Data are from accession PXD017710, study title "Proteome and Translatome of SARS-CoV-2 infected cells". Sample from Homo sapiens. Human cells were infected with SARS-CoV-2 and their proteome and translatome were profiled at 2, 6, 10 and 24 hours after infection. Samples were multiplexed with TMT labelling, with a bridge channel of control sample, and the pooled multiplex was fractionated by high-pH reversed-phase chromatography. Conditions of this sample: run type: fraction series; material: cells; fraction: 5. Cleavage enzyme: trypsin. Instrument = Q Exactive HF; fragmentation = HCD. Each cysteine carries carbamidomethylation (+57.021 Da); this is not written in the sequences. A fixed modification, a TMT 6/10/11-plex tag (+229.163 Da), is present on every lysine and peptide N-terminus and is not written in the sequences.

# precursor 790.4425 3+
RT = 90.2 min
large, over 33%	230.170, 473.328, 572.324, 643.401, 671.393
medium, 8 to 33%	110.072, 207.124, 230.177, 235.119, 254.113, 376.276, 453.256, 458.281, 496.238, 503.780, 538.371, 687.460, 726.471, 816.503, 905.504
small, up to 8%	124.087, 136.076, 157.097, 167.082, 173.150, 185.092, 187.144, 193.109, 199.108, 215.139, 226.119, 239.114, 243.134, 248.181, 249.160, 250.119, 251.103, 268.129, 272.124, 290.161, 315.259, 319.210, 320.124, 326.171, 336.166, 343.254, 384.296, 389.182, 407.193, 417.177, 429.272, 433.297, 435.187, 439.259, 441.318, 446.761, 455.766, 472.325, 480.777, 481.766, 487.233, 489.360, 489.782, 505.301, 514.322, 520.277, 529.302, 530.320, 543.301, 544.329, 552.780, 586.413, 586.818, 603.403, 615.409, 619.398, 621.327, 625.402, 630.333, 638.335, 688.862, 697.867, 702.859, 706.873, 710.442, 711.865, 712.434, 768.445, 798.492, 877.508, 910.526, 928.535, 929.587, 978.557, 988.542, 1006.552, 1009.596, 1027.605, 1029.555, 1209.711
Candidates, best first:
- LDNVPHTPSSYIETLPK (confidence 99%)
Formula: C102[13C]8H175N23[15N]2O32; Intensity explained: 70%; Cleavages seen: 13 of 16; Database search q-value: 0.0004; Residues whose order the peaks leave open: P8-Y11
Marked peaks:
| m/z | ion |
|---|---|
| 110.072 | immonium H |
| 136.076 | immonium Y |
| 157.097 | int. PS-CO |
| 167.082 | int. PS-H2O |
| 185.092 | int. PS |
| 187.144 | int. TL-CO |
| 199.108 | int. TP |
| 207.124 | int. PH-CO |
| 215.139 | int. TL |
| 230.170 | whole tag |
| 235.119 | int. PH |
| 239.114 | int. HT |
| 243.134 | int. IE |
| 251.103 | int. SY |
| 254.113 | int. PSS-H2O |
| 272.124 | int. PSS |
| 315.259 | a1 |
| 336.166 | int. PHT |
| 343.254 | b1 |
| 376.276 | y1 |
| 435.187 | int. PSSY |
| 453.256 | b6^2 |
| 458.281 | b2 |
| 473.328 | y2 |
| 503.780 | b7^2 |
| 543.301 | b8-H2O^2 |
| 544.329 | a3 |
| 572.324 | b3 |
| 586.413 | y3 |
| 586.818 | b9-H2O^2 |
| 630.333 | b10-H2O^2 |
| 643.401 | a4 |
| 671.393 | b4 |
| 687.460 | y4 |
| 711.865 | b11-H2O^2 |
| 768.445 | b5 |
| 798.492 | y5-H2O |
| 816.503 | y5 |
| 877.508 | a6 |
| 905.504 | b6 |
| 929.587 | y6 |
| 978.557 | a7 |
| 988.542 | b7-H2O |
| 1006.552 | b7 |